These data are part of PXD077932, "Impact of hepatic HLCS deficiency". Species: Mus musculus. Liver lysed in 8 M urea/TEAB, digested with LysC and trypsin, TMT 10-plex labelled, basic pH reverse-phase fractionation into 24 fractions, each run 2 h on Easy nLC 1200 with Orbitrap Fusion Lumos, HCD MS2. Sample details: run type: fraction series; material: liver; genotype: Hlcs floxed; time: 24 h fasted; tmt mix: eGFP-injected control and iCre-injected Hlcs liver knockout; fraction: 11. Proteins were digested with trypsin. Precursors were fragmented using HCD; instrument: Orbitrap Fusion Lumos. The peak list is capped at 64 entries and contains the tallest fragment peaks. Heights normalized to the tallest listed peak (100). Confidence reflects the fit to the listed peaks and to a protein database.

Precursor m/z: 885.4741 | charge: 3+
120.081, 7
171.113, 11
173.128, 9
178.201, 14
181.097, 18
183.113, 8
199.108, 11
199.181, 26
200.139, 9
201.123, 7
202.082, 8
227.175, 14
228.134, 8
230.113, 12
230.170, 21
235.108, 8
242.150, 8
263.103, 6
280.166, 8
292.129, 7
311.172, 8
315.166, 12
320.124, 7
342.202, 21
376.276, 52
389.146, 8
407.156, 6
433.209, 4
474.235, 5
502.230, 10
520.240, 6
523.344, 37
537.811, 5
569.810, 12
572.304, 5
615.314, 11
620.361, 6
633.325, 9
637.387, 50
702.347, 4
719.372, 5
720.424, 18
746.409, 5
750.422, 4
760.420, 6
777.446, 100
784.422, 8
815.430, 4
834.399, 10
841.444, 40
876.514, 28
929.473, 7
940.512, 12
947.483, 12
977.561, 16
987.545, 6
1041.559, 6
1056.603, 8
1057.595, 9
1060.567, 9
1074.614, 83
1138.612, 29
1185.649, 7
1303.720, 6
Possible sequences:
  LLDFGSLSNLQVTQPTVGM(ox)NFK(tmt) 99%
Modified residues: oxidation on M19 and a TMT 6/10/11-plex tag on K22
Elemental formula: C116[13C]4H193N28[15N]O36S
Precursor error: +0.6 ppm
Intensity explained: 88%
Bond coverage: 14 of 21
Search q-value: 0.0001
Peak assignments:
120.081,imm(F)
171.113,PT-CO internal
173.128,SL-CO internal
181.097,PT-H2O internal
183.113,SL-H2O internal
199.108,PT internal
199.181,a2
200.139,NL-CO internal
201.123,SL internal
202.082,SN internal
227.175,b2
228.134,NL internal
230.113,TQ internal
230.170,intact tag
235.108,DF-CO internal
242.150,LQ internal
263.103,DF internal
292.129,FGS internal
315.166,LSN internal
320.124,DFG internal
342.202,b3
376.276,y1
407.156,DFGS internal
433.209,LDFG internal
502.230,PTVGM(ox) internal
523.344,y2
537.811,y8-CH4SO 2+
569.810,y8 2+
615.314,b6-H2O
620.361,y3-NH3
633.325,b6
637.387,y3
720.424,y4-CH4SO
746.409,b7
777.446,y5-CH4SO
784.422,y4
815.430,b8-H2O
841.444,y5
876.514,y6-CH4SO
929.473,b9-H2O
940.512,y6
947.483,b9
977.561,y7-CH4SO
1041.559,y7
1060.567,b10
1074.614,y8-CH4SO
1138.612,y8
1303.720,y10-CH4SO